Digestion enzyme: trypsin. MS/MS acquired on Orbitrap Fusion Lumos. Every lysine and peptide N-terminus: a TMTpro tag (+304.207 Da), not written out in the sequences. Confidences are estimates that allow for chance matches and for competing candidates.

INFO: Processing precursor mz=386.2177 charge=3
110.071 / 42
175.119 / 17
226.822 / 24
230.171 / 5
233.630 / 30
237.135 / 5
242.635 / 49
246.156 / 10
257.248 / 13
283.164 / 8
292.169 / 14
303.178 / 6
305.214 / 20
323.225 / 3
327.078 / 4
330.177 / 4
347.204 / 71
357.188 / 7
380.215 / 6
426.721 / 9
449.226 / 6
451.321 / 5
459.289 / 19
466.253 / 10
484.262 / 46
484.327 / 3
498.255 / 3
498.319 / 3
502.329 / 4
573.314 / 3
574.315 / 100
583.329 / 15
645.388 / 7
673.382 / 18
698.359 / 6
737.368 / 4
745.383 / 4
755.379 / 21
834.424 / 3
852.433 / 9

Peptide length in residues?
Number of residues: 8.

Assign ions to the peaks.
{"175.12": "y1 +R", "246.16": "y2 +A", "347.20": "y3 +T", "484.26": "y4 +H", "242.64": "y4^2", "583.33": "y5 +V", "292.17": "y5^2", "698.36": "y6 +D", "755.38": "y7 +G", "459.29": "b2 +PG", "574.32": "b3 +D", "673.38": "b4 +V", "330.18": "y3-NH3", "466.25": "y4-H2O", "233.63": "y4-H2O^2", "283.16": "y5-H2O^2", "737.37": "y7-H2O", "645.39": "a4", "380.22": "parent-H2O^3", "237.14": "internal VH", "110.07": "imm(H)", "305.21": "cleaved tag"}

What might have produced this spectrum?
- PGDVHTAR (confidence 99%)

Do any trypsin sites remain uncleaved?
None present.